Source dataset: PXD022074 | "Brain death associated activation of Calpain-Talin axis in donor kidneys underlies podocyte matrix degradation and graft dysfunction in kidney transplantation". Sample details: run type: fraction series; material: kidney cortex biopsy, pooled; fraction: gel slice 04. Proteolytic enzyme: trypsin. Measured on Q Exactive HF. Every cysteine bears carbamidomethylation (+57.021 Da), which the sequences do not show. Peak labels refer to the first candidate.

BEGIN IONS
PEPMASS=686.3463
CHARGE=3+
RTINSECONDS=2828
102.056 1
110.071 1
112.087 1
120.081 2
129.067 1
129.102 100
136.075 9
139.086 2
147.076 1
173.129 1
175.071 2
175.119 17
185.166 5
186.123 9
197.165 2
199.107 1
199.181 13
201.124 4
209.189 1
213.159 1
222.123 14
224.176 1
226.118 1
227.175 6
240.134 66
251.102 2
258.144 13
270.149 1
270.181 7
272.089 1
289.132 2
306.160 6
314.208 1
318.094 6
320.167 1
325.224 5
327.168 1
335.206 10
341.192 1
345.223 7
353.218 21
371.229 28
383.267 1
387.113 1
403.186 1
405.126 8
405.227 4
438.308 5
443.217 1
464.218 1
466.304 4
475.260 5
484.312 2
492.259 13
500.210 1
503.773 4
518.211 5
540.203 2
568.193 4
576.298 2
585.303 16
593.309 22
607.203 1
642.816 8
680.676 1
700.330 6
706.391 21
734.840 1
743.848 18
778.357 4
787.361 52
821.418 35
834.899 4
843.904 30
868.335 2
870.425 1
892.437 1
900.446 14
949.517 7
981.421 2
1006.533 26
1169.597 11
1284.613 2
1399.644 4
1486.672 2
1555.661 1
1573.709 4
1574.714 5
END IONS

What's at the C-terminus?
Arginine, R.

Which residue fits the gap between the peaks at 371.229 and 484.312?
Difference 113.083, in line with leucine or isoleucine (L/I) (residue mass 113.084).

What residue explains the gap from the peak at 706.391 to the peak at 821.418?
They sit 115.027 apart, and that matches aspartate (D) (residue mass 115.027).

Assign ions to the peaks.
a1 102.056 | immonium R-NH3 112.087 | immonium Y 136.075 | internal SS-CO 147.076 | internal LS-CO 173.129 | internal SS 175.071 | y1 175.119 | internal GK 186.123 | internal IL-CO 199.181 | internal LS 201.124 | internal IL 227.175 | b2-H2O 240.134 | b2 258.144 | y2-NH3 289.132 | y2 306.160 | internal ILS 314.208 | internal SDD 318.094 | b3-H2O 353.218 | b3 371.229 | internal SSDD 405.126 | y3 405.227 | b4-H2O 466.304 | y8++ 475.260 | b4 484.312 | y4 492.259 | y9++ 503.773 | y10-H2O++ 576.298 | y10++ 585.303 | y5 593.309 | y11++ 642.816 | precursor-NH3+++ 680.676 | y12++ 700.330 | y6 706.391 | y13-H2O++ 734.840 | y13++ 743.848 | y14-H2O++ 778.357 | y14++ 787.361 | y7 821.418 | y15-H2O++ 834.899 | y15++ 843.904 | b8-H2O 870.425 | y16++ 900.446 | y8 949.517 | y9 1006.533 | y10 1169.597 | y11 1284.613 | y12 1399.644 | y13 1486.672 | y14 1573.709 | y14 iso1 1574.714

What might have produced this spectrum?
EKILSSDDYGKDLTSVMR (0.99)